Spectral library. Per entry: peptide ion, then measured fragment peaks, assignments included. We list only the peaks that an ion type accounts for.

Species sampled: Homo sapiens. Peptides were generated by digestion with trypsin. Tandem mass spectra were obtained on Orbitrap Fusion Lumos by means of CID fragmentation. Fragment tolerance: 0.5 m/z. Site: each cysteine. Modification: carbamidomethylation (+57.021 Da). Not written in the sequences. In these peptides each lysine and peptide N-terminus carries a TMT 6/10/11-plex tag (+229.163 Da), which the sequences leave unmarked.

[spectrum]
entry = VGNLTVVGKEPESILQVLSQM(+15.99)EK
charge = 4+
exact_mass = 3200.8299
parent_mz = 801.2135
# peak_mz | RelativeIntensity | assignment
376.29 | 16.4 | y1
390.85 | 4.9 | y4++
490.92 | 6.6 | y6++
505.31 | 26.2 | y2
506.40 | 7.0 | y2 M+1
652.35 | 30.6 | y3
653.27 | 6.5 | y3 M+1
664.10 | 17.3 | b9++
728.59 | 38.2 | b10++
813.49 | 4.3 | b6
841.67 | 7.2 | b12++
849.51 | 6.5 | y5-H2O
867.45 | 42.2 | y5
868.46 | 15.0 | y5 M+1
885.09 | 6.4 | b13++
900.17 | 100.0 | b21+++
941.83 | 39.1 | b14++
980.57 | 17.9 | y6
981.47 | 5.8 | y6 M+1
998.35 | 29.2 | b15++
1062.37 | 27.3 | b16++
1111.94 | 46.4 | b17++
1168.42 | 41.9 | b18++
Reliability: secure, 99%

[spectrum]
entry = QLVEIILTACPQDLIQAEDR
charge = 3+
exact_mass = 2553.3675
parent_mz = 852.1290
# peak_mz | RelativeIntensity | assignment
290.13 | 20.9 | y2
490.21 | 79.6 | y4
570.35 | 28.2 | b3
592.97 | 61.7 | y10++
618.27 | 76.1 | y5
619.33 | 22.0 | y5 M+1
672.97 | 73.4 | y11++
677.09 | 26.5 | b10-H2O++
731.44 | 22.3 | y6
758.90 | 49.1 | y13++
812.45 | 43.9 | b5
912.63 | 56.5 | b14++
925.64 | 45.0 | b6
969.29 | 58.6 | b15++
1038.63 | 73.1 | b7
1139.72 | 22.1 | b8
1184.56 | 100.0 | y10
1185.61 | 63.2 | y10 M+1
1192.79 | 39.6 | b9-H2O
1210.79 | 31.5 | b9
1344.62 | 44.2 | y11
1345.60 | 36.9 | y11 M+1
1370.80 | 27.1 | b10
Reliability: secure, 99%

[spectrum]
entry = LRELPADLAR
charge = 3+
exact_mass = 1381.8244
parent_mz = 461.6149
# peak_mz | RelativeIntensity | assignment
175.11 | 6.5 | y1
250.19 | 3.8 | b2++
314.78 | 11.3 | b3++
321.72 | 8.1 | y6++
359.23 | 36.4 | y3
360.14 | 3.6 | y3 M+1
371.25 | 8.9 | b4++
474.29 | 4.3 | y4
475.42 | 1.0 | y4 M+1
512.96 | 100.0 | b7++
545.33 | 5.3 | y5
569.46 | 18.5 | b8++
604.94 | 24.6 | b9++
611.40 | 9.9 | b3-NH3
642.37 | 22.0 | y6
643.32 | 4.5 | y6 M+1
724.48 | 7.1 | b4-NH3
725.48 | 2.1 | b4-NH3 M+1
755.45 | 3.2 | y7
756.32 | 1.4 | y7 M+1
Reliability: secure, 99%

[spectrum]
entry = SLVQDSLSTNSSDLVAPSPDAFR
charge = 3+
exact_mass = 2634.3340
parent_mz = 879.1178
# peak_mz | RelativeIntensity | assignment
430.34 | 4.0 | b2
529.38 | 6.2 | b3
605.33 | 5.8 | y5
657.42 | 5.5 | b4
681.53 | 11.0 | y13++ or b11++
772.46 | 6.7 | b5
782.54 | 13.2 | b13++
789.40 | 100.0 | y7
790.43 | 38.3 | y7 M+1
839.19 | 31.9 | b14++
841.43 | 3.4 | b6-H2O
859.46 | 6.6 | b6
860.46 | 84.9 | y8
861.46 | 42.2 | y8 M+1
888.65 | 54.8 | b15++
915.25 | 18.1 | b16-H2O++
924.19 | 96.7 | b16++
954.54 | 4.5 | b7-H2O
959.54 | 8.8 | y9
960.44 | 3.2 | y9 M+1
972.53 | 30.5 | b7 or b17++
1059.54 | 10.9 | b8
1060.53 | 5.9 | b8 M+1
Reliability: secure, 99%

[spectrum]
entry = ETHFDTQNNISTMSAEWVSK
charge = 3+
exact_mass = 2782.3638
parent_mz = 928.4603
# peak_mz | RelativeIntensity | assignment
463.33 | 29.2 | y2
562.50 | 27.0 | y3
658.89 | 51.8 | b9++
715.43 | 69.9 | b10++
748.54 | 22.8 | y4
791.77 | 26.6 | y12++
800.50 | 60.7 | b12-H2O++
809.46 | 21.5 | b12++
874.96 | 33.9 | b13++
877.54 | 32.8 | y5
903.50 | 27.8 | y14-H2O++
918.42 | 21.4 | b14++
948.61 | 40.3 | y6
1018.60 | 65.9 | b16++
1035.49 | 43.8 | y7
1111.61 | 100.0 | b17++
1161.14 | 95.9 | b18++
1166.75 | 29.2 | y8
1195.60 | 43.7 | b19-H2O++
1204.90 | 24.4 | b19++ or y19-NH3++
1354.75 | 21.6 | y10
Reliability: secure, 99%